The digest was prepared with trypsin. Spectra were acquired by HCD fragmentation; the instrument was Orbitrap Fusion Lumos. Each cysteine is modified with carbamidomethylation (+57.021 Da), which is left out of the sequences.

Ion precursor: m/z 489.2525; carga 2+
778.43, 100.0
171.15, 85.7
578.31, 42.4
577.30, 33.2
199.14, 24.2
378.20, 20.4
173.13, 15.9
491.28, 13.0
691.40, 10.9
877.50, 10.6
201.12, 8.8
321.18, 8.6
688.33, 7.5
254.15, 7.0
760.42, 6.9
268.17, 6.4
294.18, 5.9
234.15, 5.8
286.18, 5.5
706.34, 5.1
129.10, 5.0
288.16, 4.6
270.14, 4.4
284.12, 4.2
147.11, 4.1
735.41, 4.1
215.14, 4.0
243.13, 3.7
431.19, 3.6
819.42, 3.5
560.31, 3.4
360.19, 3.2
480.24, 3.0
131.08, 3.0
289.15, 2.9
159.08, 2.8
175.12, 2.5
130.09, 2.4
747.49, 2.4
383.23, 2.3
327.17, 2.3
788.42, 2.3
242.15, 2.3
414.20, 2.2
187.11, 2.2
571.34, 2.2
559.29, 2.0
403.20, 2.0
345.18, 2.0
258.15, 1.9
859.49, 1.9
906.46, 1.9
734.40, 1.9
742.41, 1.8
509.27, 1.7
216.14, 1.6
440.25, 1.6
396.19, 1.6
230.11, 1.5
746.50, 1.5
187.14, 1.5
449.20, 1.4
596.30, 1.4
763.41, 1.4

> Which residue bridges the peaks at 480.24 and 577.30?
The spacing of 97.06 matches proline (P), whose residue mass is 97.05.

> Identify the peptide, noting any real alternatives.
ASLEPGEFK
Reliability: very strong, 99%
Other contenders: n/a

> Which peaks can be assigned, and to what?
147.11 (y1); 294.18 (y2); 480.24 (y4); 577.30 (y5); 289.15 (y5++); 706.34 (y6); 819.42 (y7); 906.46 (y8); 159.08 (b2); 129.10 (y1-H2O); 130.09 (y1-NH3); 559.29 (y5-H2O); 688.33 (y6-H2O); 254.15 (b3-H2O); 131.08 (a2)
Probable co-eluting peptide: VVSISLGSSK (2+), giving 199.14 (b2); 234.15 (y2); 286.18 (b3); 321.18 (y3); 378.20 (y4); 491.28 (y5); 578.31 (y6); 691.40 (y7); 778.43 (y8); 877.50 (y9)